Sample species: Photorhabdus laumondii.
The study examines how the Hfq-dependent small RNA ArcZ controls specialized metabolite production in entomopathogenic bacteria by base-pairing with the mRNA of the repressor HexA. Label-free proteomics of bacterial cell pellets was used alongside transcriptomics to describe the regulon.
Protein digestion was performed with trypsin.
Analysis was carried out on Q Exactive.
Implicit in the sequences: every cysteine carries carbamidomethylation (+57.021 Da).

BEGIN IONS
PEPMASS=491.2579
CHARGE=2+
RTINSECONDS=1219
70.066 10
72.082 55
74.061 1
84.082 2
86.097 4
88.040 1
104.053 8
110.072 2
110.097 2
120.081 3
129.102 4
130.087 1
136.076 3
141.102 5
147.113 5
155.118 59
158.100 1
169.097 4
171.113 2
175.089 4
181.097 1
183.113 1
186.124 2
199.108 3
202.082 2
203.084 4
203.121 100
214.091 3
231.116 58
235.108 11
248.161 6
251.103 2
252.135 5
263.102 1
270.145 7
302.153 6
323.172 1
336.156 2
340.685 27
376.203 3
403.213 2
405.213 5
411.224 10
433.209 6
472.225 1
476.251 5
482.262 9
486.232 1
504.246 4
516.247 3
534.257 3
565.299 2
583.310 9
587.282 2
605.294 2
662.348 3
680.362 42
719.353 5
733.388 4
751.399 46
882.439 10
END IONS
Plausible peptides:
1) VMAPTAYTK 0.99
Modifications: none | Formula: C44H72N10O13S | Monoisotopic mass: 980.5001 Da | Precursor mass error: +1.2 ppm | Cleavages seen: 8 of 8 | Source protein: 4-hydroxyphenylacetate 3-monooxygenase, oxygenase component (hpaB, A0A6L9JNE8) | Taxon: Photorhabdus laumondii | Neutral mass: 980.501 Da
Annotation:
y1 147.113
y2 248.161
y3 411.224
y4 482.262
y5 583.310
y6 680.362
y6++ 340.685
y7 751.399
y7++ 376.203
y8 882.439
b2 231.116
b3 302.153
y1-H2O 129.102
y1-NH3 130.087
y5-H2O 565.299
y6-H2O 662.348
y7-H2O 733.388
y8-NH3++ 433.209
a2 203.121
internal AP-CO 141.102
internal AP 169.097
internal PT-CO 171.113
internal MA-CO 175.089
internal PT-H2O 181.097
internal PT 199.108
internal MA 203.084
internal AY 235.108
internal APT-H2O 252.135
internal APT 270.145
internal TAY 336.156
internal PTAYT 534.257
Imm-P 70.066
Imm-V 72.082
Imm-T 74.061
Imm-K-NH3 84.082
Imm-M 104.053
Imm-Y 136.076